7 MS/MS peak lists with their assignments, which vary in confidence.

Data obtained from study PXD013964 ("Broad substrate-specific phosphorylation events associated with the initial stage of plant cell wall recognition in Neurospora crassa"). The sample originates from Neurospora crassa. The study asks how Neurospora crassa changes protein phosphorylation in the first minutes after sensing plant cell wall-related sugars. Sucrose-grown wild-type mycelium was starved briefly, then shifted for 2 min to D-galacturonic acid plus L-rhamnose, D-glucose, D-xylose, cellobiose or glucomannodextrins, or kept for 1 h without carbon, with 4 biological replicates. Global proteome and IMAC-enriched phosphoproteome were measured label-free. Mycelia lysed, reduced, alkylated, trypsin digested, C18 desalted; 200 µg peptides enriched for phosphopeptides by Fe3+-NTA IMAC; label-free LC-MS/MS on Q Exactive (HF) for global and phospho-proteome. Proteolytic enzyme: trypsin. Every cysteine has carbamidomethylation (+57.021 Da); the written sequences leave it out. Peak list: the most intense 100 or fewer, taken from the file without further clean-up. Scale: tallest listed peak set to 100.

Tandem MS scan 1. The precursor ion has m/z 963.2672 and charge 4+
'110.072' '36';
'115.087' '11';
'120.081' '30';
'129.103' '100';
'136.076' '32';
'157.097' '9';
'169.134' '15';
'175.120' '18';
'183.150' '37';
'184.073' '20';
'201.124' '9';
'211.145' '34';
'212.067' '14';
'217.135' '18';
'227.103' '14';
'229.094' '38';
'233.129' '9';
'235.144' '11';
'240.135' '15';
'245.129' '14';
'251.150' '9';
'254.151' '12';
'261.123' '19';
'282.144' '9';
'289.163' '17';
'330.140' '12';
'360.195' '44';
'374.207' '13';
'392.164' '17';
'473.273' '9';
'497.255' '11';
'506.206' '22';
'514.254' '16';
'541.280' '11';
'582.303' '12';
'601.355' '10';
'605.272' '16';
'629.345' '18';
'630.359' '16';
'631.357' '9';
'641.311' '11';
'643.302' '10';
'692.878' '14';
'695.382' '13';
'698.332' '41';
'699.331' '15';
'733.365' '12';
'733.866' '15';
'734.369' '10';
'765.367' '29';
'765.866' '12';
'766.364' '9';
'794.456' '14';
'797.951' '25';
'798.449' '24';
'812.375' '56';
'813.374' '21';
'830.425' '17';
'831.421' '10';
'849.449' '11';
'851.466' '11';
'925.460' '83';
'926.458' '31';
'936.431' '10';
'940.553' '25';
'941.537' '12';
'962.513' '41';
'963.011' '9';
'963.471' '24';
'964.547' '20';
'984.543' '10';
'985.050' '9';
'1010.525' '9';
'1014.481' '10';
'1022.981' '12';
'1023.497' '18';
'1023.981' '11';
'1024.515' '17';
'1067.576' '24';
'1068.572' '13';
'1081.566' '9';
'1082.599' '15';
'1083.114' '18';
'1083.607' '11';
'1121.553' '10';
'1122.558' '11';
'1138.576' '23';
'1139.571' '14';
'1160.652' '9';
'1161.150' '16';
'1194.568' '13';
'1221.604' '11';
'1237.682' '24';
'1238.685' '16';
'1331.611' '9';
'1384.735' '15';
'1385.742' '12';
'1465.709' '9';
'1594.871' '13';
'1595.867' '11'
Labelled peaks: 175.120 y1; 289.163 y3; 360.195 y4; 497.255 y5; 641.311 y7; 698.332 y8; 812.375 y9; 925.460 y10; 1024.515 y11; 1138.576 y12; 643.302 y13^2; 765.367 y15^2; 733.365 y21^3; 157.097 b2; 254.151 b3; 851.466 b8; 1237.682 b12; 1160.652 b22^2; 1121.553 y12-17; 1221.604 y13-64; 129.103 a2; 963.011 precursor^4; 183.150 internal-PL-28; 201.124 internal-IS; 211.145 internal-PL; 217.135 internal-PF-28; 229.094 internal-NGG; 233.129 internal-PY-28; 245.129 internal-PF; 251.150 internal-HI; 261.123 internal-PY; 374.207 internal-PLY; 392.164 internal-PFM[Oxidation]; 473.273 internal-VPLY; 506.206 internal-PFM[Oxidation]N; 582.303 internal-PLYAH; 605.272 internal-PFM[Oxidation]NV; 695.382 internal-PLYAHI; 110.072 imm(H); 120.081 imm(F); 136.076 imm(Y); 699.331 y8 iso1; 765.866 y15^2 iso1; 766.364 y15^2 iso2; 813.374 y9 iso1; 926.458 y10 iso1; 1122.558 y12-17 iso1; 1139.571 y12 iso1; 1161.150 b22^2 iso1; 1238.685 b12 iso1
Possible peptides:
  GVPLYAHISDLAGTKKPYVLPVPFM[Oxidation]NVLNGGSHAGGR isolated at M+1 (confidence 0.99)
Elemental formula: C175H274N48O48S

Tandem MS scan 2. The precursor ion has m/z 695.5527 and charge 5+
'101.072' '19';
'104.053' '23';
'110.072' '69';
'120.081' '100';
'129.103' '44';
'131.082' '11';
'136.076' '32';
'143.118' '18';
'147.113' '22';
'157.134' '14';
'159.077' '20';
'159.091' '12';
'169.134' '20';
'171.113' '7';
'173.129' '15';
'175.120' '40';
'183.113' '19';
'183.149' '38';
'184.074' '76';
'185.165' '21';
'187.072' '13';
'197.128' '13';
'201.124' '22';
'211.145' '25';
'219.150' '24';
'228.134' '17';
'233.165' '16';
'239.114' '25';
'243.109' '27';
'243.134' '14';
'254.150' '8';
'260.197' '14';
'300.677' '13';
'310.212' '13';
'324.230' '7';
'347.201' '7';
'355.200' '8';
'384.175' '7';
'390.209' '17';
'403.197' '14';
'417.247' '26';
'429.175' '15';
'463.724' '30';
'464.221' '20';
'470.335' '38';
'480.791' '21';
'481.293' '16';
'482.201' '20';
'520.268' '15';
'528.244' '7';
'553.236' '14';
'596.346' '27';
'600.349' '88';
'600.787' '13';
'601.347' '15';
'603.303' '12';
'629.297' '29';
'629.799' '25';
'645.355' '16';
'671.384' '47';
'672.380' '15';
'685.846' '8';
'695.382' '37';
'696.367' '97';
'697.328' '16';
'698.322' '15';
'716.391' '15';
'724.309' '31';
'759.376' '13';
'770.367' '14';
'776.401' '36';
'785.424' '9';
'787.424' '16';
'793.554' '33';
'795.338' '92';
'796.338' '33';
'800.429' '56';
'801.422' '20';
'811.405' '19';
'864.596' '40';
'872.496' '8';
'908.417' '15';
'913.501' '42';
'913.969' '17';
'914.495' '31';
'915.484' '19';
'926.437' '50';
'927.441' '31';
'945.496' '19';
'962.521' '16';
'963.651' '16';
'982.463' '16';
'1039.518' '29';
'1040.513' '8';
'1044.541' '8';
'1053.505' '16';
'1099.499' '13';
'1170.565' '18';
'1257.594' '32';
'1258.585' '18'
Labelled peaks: 175.120 y1; 417.247 y3; 645.355 y5; 776.401 y6; 1099.499 y9; 600.787 y10^2; 1257.594 y11; 629.297 y11^2; 685.846 y12^2; 759.376 y13^2; 913.969 y16^2; 482.201 b5; 553.236 b6; 724.309 b9; 795.338 b10; 908.417 b11; 243.109 internal-AGGG; 310.212 internal-PIV; 104.053 imm(M); 110.072 imm(H); 120.081 imm(F); 629.799 y11^2 iso1; 796.338 b10 iso1
Possible peptides:
  TDGHAAGGGAISAVAATHTPIVFIGTGEHMLDLER isolated at M+1 (confidence 0.99)
Elemental formula: C150H238N44O49S

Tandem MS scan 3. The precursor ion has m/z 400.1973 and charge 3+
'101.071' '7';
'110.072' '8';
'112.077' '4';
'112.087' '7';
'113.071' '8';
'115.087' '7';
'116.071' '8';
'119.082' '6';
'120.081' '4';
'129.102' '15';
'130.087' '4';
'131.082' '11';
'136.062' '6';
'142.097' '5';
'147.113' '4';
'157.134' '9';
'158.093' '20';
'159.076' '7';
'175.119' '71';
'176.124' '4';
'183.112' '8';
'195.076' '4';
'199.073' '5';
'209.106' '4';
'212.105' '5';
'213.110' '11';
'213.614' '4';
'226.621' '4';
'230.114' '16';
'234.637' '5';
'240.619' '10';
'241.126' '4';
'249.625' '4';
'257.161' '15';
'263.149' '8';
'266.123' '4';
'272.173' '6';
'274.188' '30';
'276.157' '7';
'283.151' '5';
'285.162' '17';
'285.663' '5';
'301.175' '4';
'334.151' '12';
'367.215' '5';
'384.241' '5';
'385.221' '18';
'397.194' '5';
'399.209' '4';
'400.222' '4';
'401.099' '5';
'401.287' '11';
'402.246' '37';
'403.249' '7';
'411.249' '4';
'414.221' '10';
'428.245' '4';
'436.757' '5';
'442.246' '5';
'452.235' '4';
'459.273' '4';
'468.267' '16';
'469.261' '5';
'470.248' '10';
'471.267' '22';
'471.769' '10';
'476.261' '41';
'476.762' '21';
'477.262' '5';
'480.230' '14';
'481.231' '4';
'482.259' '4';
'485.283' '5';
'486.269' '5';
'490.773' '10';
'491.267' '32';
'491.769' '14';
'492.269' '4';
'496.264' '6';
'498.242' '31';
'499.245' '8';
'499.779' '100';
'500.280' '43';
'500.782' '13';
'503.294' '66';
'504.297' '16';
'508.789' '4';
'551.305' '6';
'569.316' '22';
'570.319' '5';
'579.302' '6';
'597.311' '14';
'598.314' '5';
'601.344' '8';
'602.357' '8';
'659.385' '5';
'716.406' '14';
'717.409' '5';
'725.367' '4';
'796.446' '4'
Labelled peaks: 175.119 y1; 274.188 y2; 402.246 y3; 503.294 y4; 602.357 y5; 659.385 y6; 716.406 y7; 436.757 y8^2; 159.076 b2; 158.093 y1-17; 257.161 y2-17; 385.221 y3-17; 485.283 y4-18; 486.269 y4-17; 428.245 y8-17^2; 471.267 y9-98^2; 499.779 y10-98^2; 498.242 b6-98; 249.625 b6-98^2; 597.311 b7-98; 131.082 a2; 212.105 internal-TQ-18; 230.114 internal-TQ; 101.071 imm(Q); 112.087 imm(R-17); 176.124 y1 iso1; 403.249 y3 iso1; 471.769 y9-98^2 iso1; 499.245 b6-98 iso1; 500.280 y10-98^2 iso1; 500.782 y10-98^2 iso2; 504.297 y4 iso1; 598.314 b7-98 iso1; 717.409 y7 iso1
Possible peptides:
  TGS[Phospho]RGGVTQVR isolated at M+1 (confidence 0.99)
Elemental formula: C44H81N18O19P

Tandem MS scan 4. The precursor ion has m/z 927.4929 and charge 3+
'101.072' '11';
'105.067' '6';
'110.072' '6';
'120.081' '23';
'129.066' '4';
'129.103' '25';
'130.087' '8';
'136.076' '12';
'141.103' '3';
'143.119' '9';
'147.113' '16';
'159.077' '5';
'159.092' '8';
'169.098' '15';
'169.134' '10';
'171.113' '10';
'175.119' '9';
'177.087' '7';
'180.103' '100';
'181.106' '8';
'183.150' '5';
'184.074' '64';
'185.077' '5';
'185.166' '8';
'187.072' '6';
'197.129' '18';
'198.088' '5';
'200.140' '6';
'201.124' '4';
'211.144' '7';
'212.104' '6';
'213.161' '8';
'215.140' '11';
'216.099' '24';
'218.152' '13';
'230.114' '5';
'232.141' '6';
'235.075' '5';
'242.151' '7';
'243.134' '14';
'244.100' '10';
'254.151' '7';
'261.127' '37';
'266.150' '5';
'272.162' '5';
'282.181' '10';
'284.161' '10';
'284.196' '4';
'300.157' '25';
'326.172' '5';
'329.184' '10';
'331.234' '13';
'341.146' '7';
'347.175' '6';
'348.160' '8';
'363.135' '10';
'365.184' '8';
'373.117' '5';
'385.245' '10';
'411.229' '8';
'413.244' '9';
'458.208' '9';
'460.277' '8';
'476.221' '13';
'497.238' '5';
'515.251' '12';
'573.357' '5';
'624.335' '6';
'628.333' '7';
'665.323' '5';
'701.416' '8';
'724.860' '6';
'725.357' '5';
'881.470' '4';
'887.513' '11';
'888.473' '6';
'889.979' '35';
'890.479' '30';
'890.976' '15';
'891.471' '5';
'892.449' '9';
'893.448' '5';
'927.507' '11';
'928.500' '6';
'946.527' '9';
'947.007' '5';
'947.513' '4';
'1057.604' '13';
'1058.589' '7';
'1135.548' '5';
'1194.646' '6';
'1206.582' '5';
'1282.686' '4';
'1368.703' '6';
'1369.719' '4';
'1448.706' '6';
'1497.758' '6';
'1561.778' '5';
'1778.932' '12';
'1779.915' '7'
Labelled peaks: 147.113 y1; 218.152 y2; 331.234 y3; 460.277 y4; 573.357 y5; 701.416 y7; 887.513 y8; 1057.604 y10; 1194.646 y11; 1368.703 y13; 1497.758 y14; 1778.932 y17; 889.979 y17^2; 946.527 y18^2; 261.127 b2; 348.160 b3; 476.221 b4; 1282.686 b12; 947.007 b18^2; 129.103 y1-18; 130.087 y1-17; 200.140 y2-18; 201.124 y2-17; 881.470 y17-17^2; 197.129 b2-64; 284.161 b3-64; 458.208 b4-18; 242.151 internal-GAL; 282.181 internal-IPA; 284.196 internal-GII; 300.157 internal-LEG; 329.184 internal-SQL; 363.135 internal-M[Oxidation]SQ; 101.072 imm(Q); 110.072 imm(H); 159.092 imm(W); 890.479 y17^2 iso1; 890.976 y17^2 iso2; 891.471 y17^2 iso3; 947.513 b18^2 iso1
Possible peptides:
  LM[Oxidation]SQLEGIIPALESSHGIWGALELAK isolated at M+1 (confidence 0.99)
Elemental formula: C125H203N31O38S

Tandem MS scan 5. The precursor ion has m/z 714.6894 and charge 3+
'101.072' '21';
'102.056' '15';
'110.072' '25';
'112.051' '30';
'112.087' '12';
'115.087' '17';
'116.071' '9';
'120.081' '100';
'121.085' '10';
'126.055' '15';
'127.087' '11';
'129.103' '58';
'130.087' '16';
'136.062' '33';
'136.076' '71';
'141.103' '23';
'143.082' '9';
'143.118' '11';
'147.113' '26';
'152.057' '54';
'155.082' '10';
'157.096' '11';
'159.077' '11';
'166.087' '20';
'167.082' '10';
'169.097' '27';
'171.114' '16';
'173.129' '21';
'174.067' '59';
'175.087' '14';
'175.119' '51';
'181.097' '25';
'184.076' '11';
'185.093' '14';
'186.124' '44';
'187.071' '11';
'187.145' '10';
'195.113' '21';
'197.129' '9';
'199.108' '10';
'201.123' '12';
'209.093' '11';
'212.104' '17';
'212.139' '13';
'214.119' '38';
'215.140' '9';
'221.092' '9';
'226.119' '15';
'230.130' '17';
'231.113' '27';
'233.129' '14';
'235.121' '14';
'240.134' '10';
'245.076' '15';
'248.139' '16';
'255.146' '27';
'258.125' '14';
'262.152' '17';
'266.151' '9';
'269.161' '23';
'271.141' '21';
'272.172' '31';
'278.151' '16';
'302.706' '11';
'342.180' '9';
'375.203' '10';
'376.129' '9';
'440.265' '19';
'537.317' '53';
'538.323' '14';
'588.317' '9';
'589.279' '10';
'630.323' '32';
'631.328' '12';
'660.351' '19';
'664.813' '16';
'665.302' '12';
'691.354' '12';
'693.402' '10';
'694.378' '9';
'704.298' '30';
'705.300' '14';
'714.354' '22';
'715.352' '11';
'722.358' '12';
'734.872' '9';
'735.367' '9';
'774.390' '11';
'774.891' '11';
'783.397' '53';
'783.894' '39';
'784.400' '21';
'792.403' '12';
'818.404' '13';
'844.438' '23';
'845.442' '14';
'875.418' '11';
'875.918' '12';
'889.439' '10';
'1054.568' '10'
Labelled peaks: 175.119 y1; 272.172 y2; 630.323 y6; 818.404 y8; 889.439 y9; 201.123 b2; 255.146 y2-17; 342.180 y3-17; 173.129 a2; 110.072 imm(H); 112.087 imm(R-17); 631.328 y6 iso1
Possible peptides:
  SLPHLPS[Phospho]PTVAAASTPSSSPR isolated at M+2 (confidence 0.40)
  SLPHLPSPT[Phospho]VAAASTPSSSPR isolated at M+2 (confidence 0.05)

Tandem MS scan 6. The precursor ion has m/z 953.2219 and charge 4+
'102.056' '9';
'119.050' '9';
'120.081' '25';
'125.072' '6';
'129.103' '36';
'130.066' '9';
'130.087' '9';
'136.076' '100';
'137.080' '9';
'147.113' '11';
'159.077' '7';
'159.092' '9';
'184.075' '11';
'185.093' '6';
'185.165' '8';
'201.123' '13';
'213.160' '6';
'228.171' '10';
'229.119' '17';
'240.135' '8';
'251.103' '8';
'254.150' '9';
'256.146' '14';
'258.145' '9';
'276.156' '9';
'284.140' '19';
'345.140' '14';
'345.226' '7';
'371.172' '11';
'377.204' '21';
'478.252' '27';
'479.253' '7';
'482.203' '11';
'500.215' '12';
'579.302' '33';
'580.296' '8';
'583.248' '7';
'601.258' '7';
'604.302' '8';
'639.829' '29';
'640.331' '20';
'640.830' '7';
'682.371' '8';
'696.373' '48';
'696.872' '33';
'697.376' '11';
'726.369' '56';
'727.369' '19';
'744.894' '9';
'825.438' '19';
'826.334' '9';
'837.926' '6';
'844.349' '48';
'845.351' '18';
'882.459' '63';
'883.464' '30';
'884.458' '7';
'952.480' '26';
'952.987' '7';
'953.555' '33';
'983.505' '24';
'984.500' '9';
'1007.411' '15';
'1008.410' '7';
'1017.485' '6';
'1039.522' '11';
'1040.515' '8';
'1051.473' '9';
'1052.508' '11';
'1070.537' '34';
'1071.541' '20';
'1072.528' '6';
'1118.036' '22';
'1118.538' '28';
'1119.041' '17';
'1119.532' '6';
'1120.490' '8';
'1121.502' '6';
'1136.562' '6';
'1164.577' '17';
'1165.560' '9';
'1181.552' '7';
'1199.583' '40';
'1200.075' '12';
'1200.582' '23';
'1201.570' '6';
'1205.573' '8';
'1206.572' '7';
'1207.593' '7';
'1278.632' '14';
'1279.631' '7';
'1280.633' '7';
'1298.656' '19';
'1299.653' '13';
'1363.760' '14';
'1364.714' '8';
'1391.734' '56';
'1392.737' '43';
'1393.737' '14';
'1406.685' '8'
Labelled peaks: 147.113 y1; 276.156 y2; 377.204 y3; 478.252 y4; 579.302 y5; 726.369 y6; 825.438 y7; 882.459 y8; 983.505 y9; 1070.537 y10; 1199.583 y11; 1298.656 y12; 228.171 b2; 1039.522 b8; 1136.562 b9; 604.302 b10^2; 639.829 b11^2; 1391.734 b12; 696.373 b12^2; 744.894 b13^2; 1118.036 b20^2; 129.103 y1-18; 130.087 y1-17; 258.145 y2-18; 130.066 y2-17^2; 1280.633 y12-18; 159.077 internal-TG; 185.165 internal-IV-28; 201.123 internal-VE-28; 213.160 internal-IV; 229.119 internal-VE; 240.135 internal-PAA; 256.146 internal-PW-28; 284.140 internal-PW; 345.140 internal-TGAD; 371.172 internal-PWS; 500.215 internal-PWSE; 601.258 internal-PWSET; 102.056 imm(E); 120.081 imm(F); 136.076 imm(Y); 159.092 imm(W); 137.080 imm(Y) iso1; 479.253 y4 iso1; 640.331 b11^2 iso1; 640.830 b11^2 iso2; 696.872 b12^2 iso1; 697.376 b12^2 iso2; 727.369 y6 iso1; 883.464 y8 iso1; 984.500 y9 iso1; 1071.541 y10 iso1; 1118.538 b20^2 iso1; 1119.041 b20^2 iso2; 1200.582 y11 iso1; 1299.653 y12 iso1; 1392.737 b12 iso1; 1393.737 b12 iso2
Possible peptides:
  VKFYTERDPAAIPWSETGADYIVESTGVFTTTEK isolated at M+1 (confidence 0.99)
Elemental formula: C173H258N40O57

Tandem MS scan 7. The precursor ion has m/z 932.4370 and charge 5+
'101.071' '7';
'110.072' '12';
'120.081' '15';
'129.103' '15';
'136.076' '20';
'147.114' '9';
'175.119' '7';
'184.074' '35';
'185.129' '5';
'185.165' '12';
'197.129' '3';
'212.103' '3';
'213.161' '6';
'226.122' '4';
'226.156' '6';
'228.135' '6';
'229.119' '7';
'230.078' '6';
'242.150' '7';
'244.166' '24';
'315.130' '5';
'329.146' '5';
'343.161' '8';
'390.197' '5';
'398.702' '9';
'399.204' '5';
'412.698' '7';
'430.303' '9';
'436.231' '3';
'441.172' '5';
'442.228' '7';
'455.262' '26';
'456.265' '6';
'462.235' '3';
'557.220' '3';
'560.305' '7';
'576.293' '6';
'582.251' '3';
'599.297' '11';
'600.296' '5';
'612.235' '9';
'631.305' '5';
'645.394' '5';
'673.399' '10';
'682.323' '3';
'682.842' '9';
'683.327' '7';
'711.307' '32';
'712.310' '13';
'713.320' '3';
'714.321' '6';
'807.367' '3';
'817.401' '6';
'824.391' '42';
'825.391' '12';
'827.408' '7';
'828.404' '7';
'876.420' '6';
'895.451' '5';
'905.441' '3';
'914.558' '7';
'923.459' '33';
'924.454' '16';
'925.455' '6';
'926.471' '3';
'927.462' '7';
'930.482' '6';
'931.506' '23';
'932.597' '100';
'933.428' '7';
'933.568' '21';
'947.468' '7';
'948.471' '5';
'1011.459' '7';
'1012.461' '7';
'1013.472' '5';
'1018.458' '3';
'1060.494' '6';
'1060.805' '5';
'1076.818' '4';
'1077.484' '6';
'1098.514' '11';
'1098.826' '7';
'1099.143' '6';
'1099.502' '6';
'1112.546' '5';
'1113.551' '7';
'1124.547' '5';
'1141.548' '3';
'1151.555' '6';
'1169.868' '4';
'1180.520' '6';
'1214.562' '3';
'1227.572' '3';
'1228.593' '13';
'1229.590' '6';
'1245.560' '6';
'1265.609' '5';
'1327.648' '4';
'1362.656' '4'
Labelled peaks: 147.114 y1; 244.166 y2; 455.262 y4; 228.135 y4^2; 1011.459 y9; 1124.547 y10; 631.305 y11^2; 1362.656 y12; 441.172 b4; 612.235 b6; 711.307 b7; 824.391 b8; 412.698 b8^2; 923.459 b9; 462.235 b9^2; 1151.555 b11; 576.293 b11^2; 1265.609 b12; 682.842 b13^2; 1098.826 b28^3; 129.103 y1-18; 226.156 y2-18; 947.468 y9-64; 807.367 b8-17; 905.441 b9-18; 185.129 internal-LA; 185.165 internal-VL-28; 212.103 internal-PN; 213.161 internal-VL; 229.119 internal-LD; 230.078 internal-DN; 242.150 internal-IQ; 329.146 internal-DNV; 343.161 internal-LDN; 442.228 internal-VLDN; 101.071 imm(Q); 110.072 imm(H); 120.081 imm(F); 136.076 imm(Y); 456.265 y4 iso1; 712.310 b7 iso1; 713.320 b7 iso2; 825.391 b8 iso1; 924.454 b9 iso1; 925.455 b9 iso2; 948.471 y9-64 iso1; 1012.461 y9 iso1; 1013.472 y9 iso2
Possible peptides:
  STDHGNVLVLDNVIQCTERDEFSYQEMITHLAM[Oxidation]NSHPNPK isolated at M+2 (confidence 0.80)
  STDHGNVLVLDNVIQ[Deamidated]CTERDEFSYQEMITHLAM[Oxidation]NSHPNPK isolated at M+1 (confidence 0.05)